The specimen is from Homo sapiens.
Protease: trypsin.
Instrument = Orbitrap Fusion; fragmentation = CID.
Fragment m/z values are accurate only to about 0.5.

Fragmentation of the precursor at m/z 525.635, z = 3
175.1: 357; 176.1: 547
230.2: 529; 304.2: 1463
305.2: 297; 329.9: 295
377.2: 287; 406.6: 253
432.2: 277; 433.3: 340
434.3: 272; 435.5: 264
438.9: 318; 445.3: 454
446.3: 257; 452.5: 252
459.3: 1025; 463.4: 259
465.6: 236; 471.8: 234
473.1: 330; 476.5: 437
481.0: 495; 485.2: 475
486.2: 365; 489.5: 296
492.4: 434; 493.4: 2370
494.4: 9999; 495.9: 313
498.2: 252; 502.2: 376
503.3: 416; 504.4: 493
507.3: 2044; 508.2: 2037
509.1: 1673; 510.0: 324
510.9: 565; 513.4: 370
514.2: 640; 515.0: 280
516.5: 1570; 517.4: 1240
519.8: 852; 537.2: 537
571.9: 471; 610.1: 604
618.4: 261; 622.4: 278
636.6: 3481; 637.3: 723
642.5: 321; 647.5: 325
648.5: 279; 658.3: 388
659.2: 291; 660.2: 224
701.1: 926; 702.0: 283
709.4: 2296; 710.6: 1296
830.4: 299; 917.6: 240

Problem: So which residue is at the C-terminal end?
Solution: Arginine, symbol R.

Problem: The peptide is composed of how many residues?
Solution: Residue count: 11.

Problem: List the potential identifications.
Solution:
1. [TMT6plex]-K[TMT6plex]ASTAPGAEER [high]

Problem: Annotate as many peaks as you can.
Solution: y10(2+) = 494.4, b9(2+) = 636.6, y2 = 304.2, y9(2+) or b5(2+) = 459.3, b10(2+) = 701.1, precursor-H2O(3+) = 519.8, b8(2+) = 571.9, y1 = 175.1, y3 = 433.3, y8 = 830.4

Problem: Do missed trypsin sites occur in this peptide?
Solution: 1: after K1.

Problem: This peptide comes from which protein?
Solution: Isoform 2 of ADP-ribosylation factor-like protein 6-interacting protein 4 (ARL6IP4, Q66PJ3-2), residues 229 to 239; it is shared, with other genes numbering 1.

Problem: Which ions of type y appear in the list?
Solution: y1, y2, y3, y8 and y10.